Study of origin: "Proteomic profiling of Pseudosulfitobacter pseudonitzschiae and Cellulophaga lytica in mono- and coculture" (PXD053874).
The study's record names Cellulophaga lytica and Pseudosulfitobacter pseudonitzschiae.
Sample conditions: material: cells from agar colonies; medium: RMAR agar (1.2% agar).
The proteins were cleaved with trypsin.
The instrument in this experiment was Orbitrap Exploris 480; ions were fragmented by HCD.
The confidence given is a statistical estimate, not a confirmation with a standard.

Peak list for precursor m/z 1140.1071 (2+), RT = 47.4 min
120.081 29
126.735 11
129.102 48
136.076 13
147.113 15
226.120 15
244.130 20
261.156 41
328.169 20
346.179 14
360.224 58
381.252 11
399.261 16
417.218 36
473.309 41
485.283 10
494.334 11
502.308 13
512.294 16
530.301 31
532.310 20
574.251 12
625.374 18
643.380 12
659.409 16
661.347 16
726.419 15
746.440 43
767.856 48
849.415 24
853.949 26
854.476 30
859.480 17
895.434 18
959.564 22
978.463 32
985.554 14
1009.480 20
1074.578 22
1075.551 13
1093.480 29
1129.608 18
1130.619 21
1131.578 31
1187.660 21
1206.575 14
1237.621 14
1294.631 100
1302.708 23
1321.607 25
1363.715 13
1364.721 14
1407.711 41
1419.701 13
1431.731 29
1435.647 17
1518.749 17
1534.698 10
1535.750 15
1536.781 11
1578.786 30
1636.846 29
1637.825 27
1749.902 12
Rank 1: MTLALLTQIGVENSFEGNTIK, very strong
Molecular formula: C100H167N25O33S
Intensity explained: 44%
Source protein: 3-phosphoshikimate 1-carboxyvinyltransferase (aroA, F0RDQ4)
Protein's organism: Cellulophaga lytica
Neutral mass: 2278.200 Da
Order not shown by the fragments: T2-L3, V11-E12, N13-F15, G17-I20
Marked peaks:
120.081 29 imm F
126.735 11 unknown
129.102 48 y1-H2O
136.076 13 unknown
147.113 15 y1
226.120 15 unknown
244.130 20 unknown
261.156 41 unknown
328.169 20 b3-H2O
346.179 14 b3
360.224 58 unknown
381.252 11 unknown
399.261 16 internal-TLAL
417.218 36 b4
473.309 41 unknown
485.283 10 unknown
494.334 11 unknown
502.308 13 a5
512.294 16 b5-H2O
530.301 31 b5
532.310 20 y5
574.251 12 unknown
625.374 18 b6-H2O
643.380 12 b6
659.409 16 unknown
661.347 16 y6
726.419 15 b7-H2O
746.440 43 unknown
767.856 48 unknown
849.415 24 unknown
853.949 26 unknown
854.476 30 b8-H2O
859.480 17 unknown
895.434 18 unknown
959.564 22 unknown
978.463 32 unknown
985.554 14 unknown
1009.480 20 y9
1074.578 22 y20²⁺
1075.551 13 unknown
1093.480 29 unknown
1129.608 18 unknown
1130.619 21 unknown
1131.578 31 p-NH3²⁺
1187.660 21 unknown
1206.575 14 unknown
1237.621 14 y11
1294.631 100 y12
1302.708 23 unknown
1321.607 25 unknown
1363.715 13 unknown
1364.721 14 unknown
1407.711 41 y13
1419.701 13 unknown
1431.731 29 unknown
1435.647 17 unknown
1518.749 17 y14-NH3
1534.698 10 unknown
1535.750 15 y14
1536.781 11 unknown
1578.786 30 unknown
1636.846 29 y15
1637.825 27 unknown
1749.902 12 y16